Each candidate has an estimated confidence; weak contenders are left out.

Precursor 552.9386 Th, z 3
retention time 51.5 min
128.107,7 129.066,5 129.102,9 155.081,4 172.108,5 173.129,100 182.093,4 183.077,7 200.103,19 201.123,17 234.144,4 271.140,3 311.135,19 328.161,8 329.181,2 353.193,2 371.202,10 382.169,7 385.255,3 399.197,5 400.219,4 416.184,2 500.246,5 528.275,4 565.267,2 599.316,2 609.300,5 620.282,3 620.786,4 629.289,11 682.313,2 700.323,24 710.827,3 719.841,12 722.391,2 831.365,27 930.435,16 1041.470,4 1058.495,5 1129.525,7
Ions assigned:
m/z 234.144: y2+ +SK
m/z 371.202: y3+ +H
m/z 500.246: y4+ +E
m/z 629.289: y5+ +E
m/z 700.323: y6+ +A
m/z 831.365: y7+ +M
m/z 416.184: y7++
m/z 930.435: y8+ +V
m/z 1058.495: y9+ +Q
m/z 1129.525: y10+ +A
m/z 565.267: y10++
m/z 201.123: b2+ +TV
m/z 329.181: b3+ +Q
m/z 400.219: b4+ +A
m/z 528.275: b5+ +Q
m/z 599.316: b6+ +A
m/z 129.102: y1-H2O+
m/z 353.193: y3-H2O+
m/z 682.313: y6-H2O+
m/z 1041.470: y9-NH3+
m/z 620.786: y11-NH3++
m/z 719.841: y13-H2O++
m/z 173.129: a2+
m/z 172.108: internal QA-CO
m/z 200.103: internal QA
m/z 271.140: internal AQA
m/z 328.161: internal QAQ
m/z 399.197: internal QAQA
Candidates, best first:
1) TVQAQAQVMAEEHSK: 0.99
PTMs: none; Monoisotopic mass: 1655.7937 Da; Precursor error: +0.2 ppm; Matched intensity: 82%; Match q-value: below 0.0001; From protein: Uncharacterized protein (NEMVEDRAFT_v1g243880, A7SA31); Position in protein: 134-148; Order not shown by the fragments: T1-V2, S14-K15

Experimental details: Origin (species): Nematostella vectensis. Proteolysis was carried out with trypsin. Peptides were fragmented with HCD and the spectra were recorded on Q Exactive.